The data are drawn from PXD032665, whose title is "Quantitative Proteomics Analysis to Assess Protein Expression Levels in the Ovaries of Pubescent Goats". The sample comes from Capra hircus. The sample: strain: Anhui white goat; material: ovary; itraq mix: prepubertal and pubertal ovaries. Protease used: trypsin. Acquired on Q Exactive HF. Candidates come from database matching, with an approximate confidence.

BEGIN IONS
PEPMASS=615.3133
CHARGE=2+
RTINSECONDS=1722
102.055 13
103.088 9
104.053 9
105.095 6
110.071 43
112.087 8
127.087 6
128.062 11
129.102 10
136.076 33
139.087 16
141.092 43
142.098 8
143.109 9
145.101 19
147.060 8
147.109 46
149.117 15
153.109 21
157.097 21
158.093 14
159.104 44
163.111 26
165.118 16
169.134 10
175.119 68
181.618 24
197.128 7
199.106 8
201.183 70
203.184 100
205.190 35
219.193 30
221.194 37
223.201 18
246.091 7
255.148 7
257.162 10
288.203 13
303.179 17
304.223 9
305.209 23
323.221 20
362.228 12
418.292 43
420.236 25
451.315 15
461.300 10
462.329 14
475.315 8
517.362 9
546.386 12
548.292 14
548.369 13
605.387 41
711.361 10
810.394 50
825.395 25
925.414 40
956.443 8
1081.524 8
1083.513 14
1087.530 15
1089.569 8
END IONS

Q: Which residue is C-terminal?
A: R (arginine).

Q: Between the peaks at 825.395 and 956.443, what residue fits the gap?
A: The gap comes to 131.048. The residue that fits is methionine (M), residue mass 131.040.

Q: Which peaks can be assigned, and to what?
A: 104.053 [immonium M], 112.087 [immonium R-NH3], 136.076 [immonium Y], 158.093 [y1-NH3], 175.119 [y1], 257.162 [y2-NH3], 420.236 [b1], 548.292 [b3], 711.361 [b4], 810.394 [y7], 825.395 [b5], 956.443 [b6]

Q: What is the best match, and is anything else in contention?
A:
1. [+304.2054]-DGAYNMVR [98%]